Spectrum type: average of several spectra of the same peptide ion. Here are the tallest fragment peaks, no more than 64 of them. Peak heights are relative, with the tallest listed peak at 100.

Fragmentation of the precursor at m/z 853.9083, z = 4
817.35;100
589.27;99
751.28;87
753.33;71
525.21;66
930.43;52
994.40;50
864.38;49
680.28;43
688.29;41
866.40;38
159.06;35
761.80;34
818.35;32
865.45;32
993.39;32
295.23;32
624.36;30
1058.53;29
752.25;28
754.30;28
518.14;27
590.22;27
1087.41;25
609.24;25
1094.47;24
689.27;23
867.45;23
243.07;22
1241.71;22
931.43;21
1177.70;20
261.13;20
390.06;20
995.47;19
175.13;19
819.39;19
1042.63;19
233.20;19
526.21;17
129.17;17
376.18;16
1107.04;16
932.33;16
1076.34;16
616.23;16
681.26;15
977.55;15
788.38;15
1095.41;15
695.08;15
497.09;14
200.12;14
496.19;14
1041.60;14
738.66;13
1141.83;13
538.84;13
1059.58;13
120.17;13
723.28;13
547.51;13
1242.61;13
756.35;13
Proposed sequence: HNDELAALETWDN[Deamidated]GKPYEQAAQIEVPM[Oxidation]VAR [65%]; HNDELAALETWDNGKPYEQ[Deamidated]AAQIEVPM[Oxidation]VAR [25%]; HNDELAALETWDNGKPYEQAAQ[Deamidated]IEVPM[Oxidation]VAR [10%]
Identified fragments for the first candidate: Imm-W (159.06); y1+ (175.13); y5++ (295.23); b7++ (376.18); b4+ (496.19); b9++ (497.09); y5+ (589.27); y5+ isotope (590.22); b5+ (609.24); y16+++ (616.23); b6+ (680.28); b6+ isotope (681.26); y6+ (688.29); y6+ isotope (689.27); a7+ (723.28); b7+ (751.28); b7+ isotope (752.25); y7+ (817.35); y7+ isotope (818.35); b8+ (864.38); b8+ isotope (865.45); b23+++ (866.40); y8+ (930.43); y8+ isotope (931.43); b9+ (993.39); y9+ (1058.53); y9+ isotope (1059.58); b10+ (1094.47); b10+ isotope (1095.41); b19++ (1107.04)

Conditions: The material is from Zea mays. Fragmented using HCD. Fragment masses are of low resolution, good to about 0.5 m/z.